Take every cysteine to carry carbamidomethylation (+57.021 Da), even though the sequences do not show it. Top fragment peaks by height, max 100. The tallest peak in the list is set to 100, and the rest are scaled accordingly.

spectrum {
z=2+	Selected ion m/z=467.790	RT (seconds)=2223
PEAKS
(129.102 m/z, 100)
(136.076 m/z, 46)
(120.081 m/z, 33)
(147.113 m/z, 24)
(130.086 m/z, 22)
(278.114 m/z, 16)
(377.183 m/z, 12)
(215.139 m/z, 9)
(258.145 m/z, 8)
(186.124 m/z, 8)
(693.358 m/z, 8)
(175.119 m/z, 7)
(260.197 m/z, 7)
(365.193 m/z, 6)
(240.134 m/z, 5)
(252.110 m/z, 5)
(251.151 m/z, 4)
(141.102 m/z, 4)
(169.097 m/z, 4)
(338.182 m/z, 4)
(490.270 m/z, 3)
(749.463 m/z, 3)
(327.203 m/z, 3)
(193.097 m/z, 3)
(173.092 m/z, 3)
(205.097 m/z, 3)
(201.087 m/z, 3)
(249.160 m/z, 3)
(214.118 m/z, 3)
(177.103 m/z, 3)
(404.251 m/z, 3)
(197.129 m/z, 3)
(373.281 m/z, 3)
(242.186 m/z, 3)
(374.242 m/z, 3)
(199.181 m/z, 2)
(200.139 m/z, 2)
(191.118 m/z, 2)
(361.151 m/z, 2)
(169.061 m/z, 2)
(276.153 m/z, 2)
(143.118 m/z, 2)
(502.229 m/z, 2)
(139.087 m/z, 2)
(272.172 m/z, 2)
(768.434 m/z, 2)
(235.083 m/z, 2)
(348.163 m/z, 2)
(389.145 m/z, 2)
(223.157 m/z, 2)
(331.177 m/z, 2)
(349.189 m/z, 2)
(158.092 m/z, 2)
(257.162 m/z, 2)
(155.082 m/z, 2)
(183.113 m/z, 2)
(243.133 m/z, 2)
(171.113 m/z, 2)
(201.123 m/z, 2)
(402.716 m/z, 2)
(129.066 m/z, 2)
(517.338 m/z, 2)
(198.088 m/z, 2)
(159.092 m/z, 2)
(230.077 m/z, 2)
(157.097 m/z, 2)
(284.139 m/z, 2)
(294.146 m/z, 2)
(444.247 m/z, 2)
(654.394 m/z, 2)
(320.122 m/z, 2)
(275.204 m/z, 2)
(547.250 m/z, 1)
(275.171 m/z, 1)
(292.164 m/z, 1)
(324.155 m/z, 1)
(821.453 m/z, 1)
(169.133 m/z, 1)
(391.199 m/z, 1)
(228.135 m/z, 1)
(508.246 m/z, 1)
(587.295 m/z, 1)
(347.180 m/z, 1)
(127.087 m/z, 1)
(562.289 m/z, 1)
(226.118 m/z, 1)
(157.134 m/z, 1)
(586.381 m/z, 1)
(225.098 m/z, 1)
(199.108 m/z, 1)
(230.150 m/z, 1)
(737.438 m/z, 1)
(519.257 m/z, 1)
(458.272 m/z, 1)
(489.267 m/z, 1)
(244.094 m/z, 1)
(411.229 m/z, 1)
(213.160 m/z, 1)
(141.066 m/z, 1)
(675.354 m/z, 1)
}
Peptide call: GKYNVLIK, 95%
Monoisotopic mass: 933.5648 Da | Intensity explained: 51% | Bonds covered: 5 of 7 | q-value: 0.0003 | Organism: Treponema denticola | Stretches of unproven order: G1-K2, N4-V5
Peak labels:
147.113: y1
260.197: y2
373.281: y3
586.381: y5
749.463: y6
186.124: b2
349.189: b3
562.289: b5
129.102: y1-H2O
130.086: y1-NH3
242.186: y2-H2O
169.097: b2-NH3
331.177: b3-H2O
327.203: internal NVL
377.183: internal YNV
490.270: internal YNVL
136.076: imm. Y

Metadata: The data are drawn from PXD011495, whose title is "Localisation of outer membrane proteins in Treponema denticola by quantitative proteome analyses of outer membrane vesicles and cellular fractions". Sample: Treponema denticola ATCC 35405. Sample conditions: strain: ATCC 35405. Proteins were digested with trypsin. Acquisition details: instrument Q Exactive, fragmentation HCD.